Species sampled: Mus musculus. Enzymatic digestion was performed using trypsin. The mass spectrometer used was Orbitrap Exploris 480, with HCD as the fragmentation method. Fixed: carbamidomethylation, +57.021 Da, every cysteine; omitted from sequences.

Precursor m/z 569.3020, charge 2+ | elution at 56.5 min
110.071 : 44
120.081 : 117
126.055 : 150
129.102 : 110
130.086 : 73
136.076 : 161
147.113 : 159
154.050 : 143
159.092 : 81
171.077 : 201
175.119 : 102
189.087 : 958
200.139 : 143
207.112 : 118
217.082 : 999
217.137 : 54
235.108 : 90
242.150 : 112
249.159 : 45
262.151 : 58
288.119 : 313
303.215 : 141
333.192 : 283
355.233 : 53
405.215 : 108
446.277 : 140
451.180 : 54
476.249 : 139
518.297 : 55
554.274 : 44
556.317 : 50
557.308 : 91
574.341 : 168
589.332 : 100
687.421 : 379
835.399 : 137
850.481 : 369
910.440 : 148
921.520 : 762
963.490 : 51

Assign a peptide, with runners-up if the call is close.
1. SEAYIQIWK, firm, 99%

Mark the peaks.
129.102 is y1-H2O | 130.086 is y1-NH3 | 136.076 is Y immonium | 147.113 is y1 | 159.092 is W immonium | 189.087 is a2 | 207.112 is internal AY-CO | 217.082 is b2 | 235.108 is internal AY | 242.150 is internal IQ | 288.119 is b3 | 333.192 is y2 | 355.233 is internal IQI | 405.215 is internal YIQ | 446.277 is y3 | 451.180 is b4 | 476.249 is internal AYIQ | 518.297 is internal YIQI | 557.308 is y4-NH3 | 574.341 is y4 | 687.421 is y5 | 850.481 is y6 | 921.520 is y7

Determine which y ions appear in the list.
y1, y2, y3, y4, y5, y6 and y7.

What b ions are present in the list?
b2, b3 and b4.

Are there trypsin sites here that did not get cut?
No, none.